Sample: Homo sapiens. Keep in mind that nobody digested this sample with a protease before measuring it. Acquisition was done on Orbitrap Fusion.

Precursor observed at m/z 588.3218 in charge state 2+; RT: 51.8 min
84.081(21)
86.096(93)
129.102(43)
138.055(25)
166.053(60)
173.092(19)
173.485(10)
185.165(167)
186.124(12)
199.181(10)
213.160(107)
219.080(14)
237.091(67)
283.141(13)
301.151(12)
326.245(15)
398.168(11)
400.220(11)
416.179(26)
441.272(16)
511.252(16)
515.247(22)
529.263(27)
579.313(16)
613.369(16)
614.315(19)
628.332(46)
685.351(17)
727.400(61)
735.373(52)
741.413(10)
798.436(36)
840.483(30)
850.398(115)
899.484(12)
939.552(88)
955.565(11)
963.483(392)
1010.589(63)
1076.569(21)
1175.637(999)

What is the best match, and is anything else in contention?
VILDGKDVVAM[Oxidation] 99%

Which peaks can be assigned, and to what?
1175.637 is parent+, 963.483 is y9+, 185.165 is a2+, 850.398 is y8+, 213.160 is b2+, 86.096 is immonium L/I, 939.552 is b9+, 237.091 is y2+, 1010.589 is b10+, 166.053 is y1+, 735.373 is y7+, 840.483 is b8+, 416.179 is int DGKD, 1076.569 is y10+, 84.081 is immonium K-NH3, 173.092 is y2-CH4SO+, 579.313 is parent-H2O++, 441.272 is b4+, 326.245 is b3+, 219.080 is y2-H2O+, 899.484 is y9-CH4SO+, 186.124 is int GK, 301.151 is int DGK, 400.220 is int GKDV, 741.413 is b7+

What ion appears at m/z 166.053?
m/z 166.053 corresponds to y1+, i.e. the last residue (M), charge 1+.

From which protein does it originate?
ATP-dependent RNA helicase DDX54 (DDX54, Q8TDD1), residues 129 to 139.